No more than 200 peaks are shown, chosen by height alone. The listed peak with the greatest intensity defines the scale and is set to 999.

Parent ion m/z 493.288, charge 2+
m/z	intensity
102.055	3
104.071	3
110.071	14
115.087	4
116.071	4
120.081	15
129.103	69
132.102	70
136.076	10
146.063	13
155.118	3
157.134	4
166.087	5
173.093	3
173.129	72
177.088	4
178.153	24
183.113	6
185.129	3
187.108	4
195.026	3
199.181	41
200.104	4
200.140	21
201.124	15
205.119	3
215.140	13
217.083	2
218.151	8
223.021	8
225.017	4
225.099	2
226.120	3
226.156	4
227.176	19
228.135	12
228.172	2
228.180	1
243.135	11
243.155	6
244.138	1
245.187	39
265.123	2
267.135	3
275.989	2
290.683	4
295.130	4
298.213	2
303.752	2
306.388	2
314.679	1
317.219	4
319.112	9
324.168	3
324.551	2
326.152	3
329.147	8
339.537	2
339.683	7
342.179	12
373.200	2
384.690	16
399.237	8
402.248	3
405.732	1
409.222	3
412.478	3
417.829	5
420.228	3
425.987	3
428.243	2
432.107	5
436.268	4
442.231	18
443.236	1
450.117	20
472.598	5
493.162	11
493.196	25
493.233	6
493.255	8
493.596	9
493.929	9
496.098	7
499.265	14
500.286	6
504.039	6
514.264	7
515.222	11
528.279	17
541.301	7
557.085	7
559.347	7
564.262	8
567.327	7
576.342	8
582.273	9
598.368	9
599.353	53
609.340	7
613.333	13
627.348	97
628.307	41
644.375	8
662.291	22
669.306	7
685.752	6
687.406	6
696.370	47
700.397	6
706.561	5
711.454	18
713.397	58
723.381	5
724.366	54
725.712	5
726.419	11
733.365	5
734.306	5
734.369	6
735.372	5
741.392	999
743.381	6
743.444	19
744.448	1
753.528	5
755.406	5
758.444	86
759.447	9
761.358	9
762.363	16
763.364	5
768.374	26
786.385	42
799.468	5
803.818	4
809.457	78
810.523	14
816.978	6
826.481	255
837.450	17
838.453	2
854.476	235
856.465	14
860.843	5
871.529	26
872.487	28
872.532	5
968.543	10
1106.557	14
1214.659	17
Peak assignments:
y1 132.102
y2 245.187
y6 743.444
y7 872.487
b2 243.135
b4 528.279
b5 627.348
b6 741.392
b7 854.476
y6-NH3 726.419
b5-H2O 609.340
b6-H2O 723.381
b6-NH3 724.366
b7-NH3 837.450
a2 215.140
a4 500.286
a5 599.353
a6 713.397
a7 826.481
internal-NI-CO 200.140
internal-NI 228.135
internal-ERVN 499.265
internal-EERV 514.264
immonium E 102.055
b2+i 244.138
y6+i 744.448
b7-NH3+i 838.453
Best hit: IEERVNIL
How sure: tentative
Close rivals: IEREVNIL [speculative]; LEREVNIL [speculative]
Looks chimeric with: ILAQEIVKA/2 at m/z 492.81, with y2 218.151, b2 227.176, b3 298.213, y3 317.219, y5 559.347, y6 687.406, y7 758.444, y8 871.529

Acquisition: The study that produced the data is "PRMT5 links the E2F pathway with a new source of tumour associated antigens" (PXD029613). This sample is of Homo sapiens origin. Which protease was used? None; the peptides were measured undigested. Acquisition instrument: Orbitrap Fusion Lumos.